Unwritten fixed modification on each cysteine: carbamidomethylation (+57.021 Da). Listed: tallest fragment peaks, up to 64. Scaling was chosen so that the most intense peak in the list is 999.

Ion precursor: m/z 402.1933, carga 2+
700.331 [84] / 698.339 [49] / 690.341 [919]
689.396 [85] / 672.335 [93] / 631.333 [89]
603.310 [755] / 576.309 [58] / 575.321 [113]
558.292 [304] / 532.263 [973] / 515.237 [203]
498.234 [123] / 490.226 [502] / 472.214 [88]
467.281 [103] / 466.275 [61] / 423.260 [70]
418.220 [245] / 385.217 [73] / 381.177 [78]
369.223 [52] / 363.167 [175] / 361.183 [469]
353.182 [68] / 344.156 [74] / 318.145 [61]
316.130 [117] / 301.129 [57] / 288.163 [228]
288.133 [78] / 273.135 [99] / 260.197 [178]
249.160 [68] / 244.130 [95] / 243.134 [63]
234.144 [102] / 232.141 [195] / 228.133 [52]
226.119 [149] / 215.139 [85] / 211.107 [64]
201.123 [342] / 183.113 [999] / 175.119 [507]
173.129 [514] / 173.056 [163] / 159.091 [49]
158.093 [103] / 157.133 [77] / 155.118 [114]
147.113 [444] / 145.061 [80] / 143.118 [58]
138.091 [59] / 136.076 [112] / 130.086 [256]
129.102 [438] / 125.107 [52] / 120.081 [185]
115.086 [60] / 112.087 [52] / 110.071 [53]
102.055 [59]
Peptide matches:
1. DGVNWGR (confident, 99%)
Error: -0.2 ppm | Bonds covered: 5 of 6 | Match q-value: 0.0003 | Observed mass: 802.372 Da | Residues the ladder does not order: D1-G2
What each peak is:
ion	m/z
y1 +R	175.119
y2 +G	232.141
y3 +W	418.220
y4 +N	532.263
y5 +V	631.333
b2 +DG	173.056
y1-17	158.093
y4-17	515.237
a2	145.061
a3	244.130
R-17 immonium	112.087
W immonium	159.091

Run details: The study's record names Homo sapiens and Mus musculus. Experimental condition: material: pancreatic islets. Digestion: trypsin. Tandem mass spectra were obtained on Q Exactive by means of HCD fragmentation.